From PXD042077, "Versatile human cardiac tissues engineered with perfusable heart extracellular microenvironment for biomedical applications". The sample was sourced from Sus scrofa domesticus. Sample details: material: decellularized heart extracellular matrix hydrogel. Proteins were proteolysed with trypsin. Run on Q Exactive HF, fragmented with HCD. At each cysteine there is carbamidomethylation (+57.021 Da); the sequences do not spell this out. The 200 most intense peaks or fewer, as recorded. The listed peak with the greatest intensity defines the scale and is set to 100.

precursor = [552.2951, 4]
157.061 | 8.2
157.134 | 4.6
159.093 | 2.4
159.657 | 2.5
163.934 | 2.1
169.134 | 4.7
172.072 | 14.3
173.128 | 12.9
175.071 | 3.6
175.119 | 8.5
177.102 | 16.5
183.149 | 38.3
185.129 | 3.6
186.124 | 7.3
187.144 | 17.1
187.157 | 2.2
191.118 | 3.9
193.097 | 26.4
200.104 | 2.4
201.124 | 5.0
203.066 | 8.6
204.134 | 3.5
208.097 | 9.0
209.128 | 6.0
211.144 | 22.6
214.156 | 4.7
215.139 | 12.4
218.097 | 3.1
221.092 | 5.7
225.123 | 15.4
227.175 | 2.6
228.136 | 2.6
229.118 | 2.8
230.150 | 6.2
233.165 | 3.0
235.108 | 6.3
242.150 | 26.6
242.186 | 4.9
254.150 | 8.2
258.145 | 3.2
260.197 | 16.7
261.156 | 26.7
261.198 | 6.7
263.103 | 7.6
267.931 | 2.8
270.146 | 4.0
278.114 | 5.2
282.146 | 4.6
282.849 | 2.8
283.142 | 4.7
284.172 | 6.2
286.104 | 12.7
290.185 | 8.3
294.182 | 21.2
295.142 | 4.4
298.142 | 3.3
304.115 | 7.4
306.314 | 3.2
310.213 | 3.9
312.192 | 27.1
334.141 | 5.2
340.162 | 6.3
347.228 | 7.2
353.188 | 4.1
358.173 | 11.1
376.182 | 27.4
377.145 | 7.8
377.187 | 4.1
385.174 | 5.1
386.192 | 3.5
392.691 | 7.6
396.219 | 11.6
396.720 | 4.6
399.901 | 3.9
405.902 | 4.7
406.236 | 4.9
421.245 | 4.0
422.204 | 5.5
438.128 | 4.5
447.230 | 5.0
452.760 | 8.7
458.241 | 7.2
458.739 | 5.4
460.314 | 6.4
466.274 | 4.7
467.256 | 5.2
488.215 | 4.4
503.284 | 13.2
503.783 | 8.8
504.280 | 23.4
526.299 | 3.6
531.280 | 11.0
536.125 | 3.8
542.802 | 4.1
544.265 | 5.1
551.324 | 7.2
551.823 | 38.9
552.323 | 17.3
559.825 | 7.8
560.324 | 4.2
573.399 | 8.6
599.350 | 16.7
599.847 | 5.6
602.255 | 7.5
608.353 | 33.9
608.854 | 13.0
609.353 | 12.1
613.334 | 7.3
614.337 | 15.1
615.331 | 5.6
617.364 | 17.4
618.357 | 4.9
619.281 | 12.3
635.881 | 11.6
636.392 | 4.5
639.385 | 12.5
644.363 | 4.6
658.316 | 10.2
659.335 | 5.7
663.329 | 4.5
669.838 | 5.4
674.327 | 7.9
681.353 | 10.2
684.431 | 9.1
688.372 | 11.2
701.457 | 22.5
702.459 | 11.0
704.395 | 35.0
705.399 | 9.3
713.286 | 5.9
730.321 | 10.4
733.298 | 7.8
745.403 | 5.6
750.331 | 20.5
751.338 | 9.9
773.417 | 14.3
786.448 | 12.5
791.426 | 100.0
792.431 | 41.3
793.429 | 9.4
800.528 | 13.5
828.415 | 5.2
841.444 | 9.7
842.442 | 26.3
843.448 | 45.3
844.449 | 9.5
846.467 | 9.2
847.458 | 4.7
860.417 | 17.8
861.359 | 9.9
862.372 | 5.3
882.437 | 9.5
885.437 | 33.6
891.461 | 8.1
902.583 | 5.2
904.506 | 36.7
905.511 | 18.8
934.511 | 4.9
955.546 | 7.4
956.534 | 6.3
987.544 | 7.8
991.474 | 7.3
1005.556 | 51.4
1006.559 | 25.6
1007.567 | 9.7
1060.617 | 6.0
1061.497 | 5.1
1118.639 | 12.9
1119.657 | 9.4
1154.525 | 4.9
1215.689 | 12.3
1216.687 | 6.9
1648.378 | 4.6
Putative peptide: LQGGKDFNMPLTISSLKDGGK (confidence 99%)
Modified residues: none
Calculated mass: 2205.1464 Da
Matched intensity: 50%
Backbone bonds with an ion: 13 of 20
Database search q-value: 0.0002
Protein's organism: Sus scrofa
Measured neutral mass: 2205.151 Da
Order not shown by the fragments: L1-Q2, G3-N8, G20-K21
Peak identities: 204.134 -> y2+, 261.156 -> y3+, 376.182 -> y4+, 504.280 -> y5+, 617.364 -> y6+, 704.395 -> y7+, 791.426 -> y8+, 396.219 -> y8++, 904.506 -> y9+, 452.760 -> y9++, 1005.556 -> y10+, 503.284 -> y10++, 1118.639 -> y11+, 559.825 -> y11++, 1215.689 -> y12+, 608.353 -> y12++, 405.902 -> y12+++, 242.150 -> b2+, 860.417 -> b8+, 991.474 -> b9+, 186.124 -> y2-H2O+, 358.173 -> y4-H2O+, 599.350 -> y6-H2O+, 773.417 -> y8-H2O+, 987.544 -> y10-H2O+, 225.123 -> b2-NH3+, 282.146 -> b3-NH3+, 466.274 -> b5-H2O+, 467.256 -> b5-NH3+, 422.204 -> b8-NH3++, 214.156 -> a2+, 157.061 -> int SS-H2O, 173.128 -> int IS-CO, 175.071 -> int SS, 183.149 -> int PL-CO, 187.144 -> int LT-CO, 201.124 -> int IS, 211.144 -> int PL, 215.139 -> int LT, 235.108 -> int DF-CO, 242.186 -> int LK, 263.103 -> int DF, 294.182 -> int PLT-H2O, 312.192 -> int PLT, 377.145 -> int DFN, 377.187 -> y4+ isotope, 396.720 -> y8++ isotope, 406.236 -> y12+++ isotope, 503.783 -> y10++ isotope, 560.324 -> y11++ isotope, 608.854 -> y12++ isotope, 609.353 -> y12++ 2nd isotope, 705.399 -> y7+ isotope, 792.431 -> y8+ isotope, 793.429 -> y8+ 2nd isotope, 905.511 -> y9+ isotope, 1006.559 -> y10+ isotope, 1007.567 -> y10+ 2nd isotope, 1216.687 -> y12+ isotope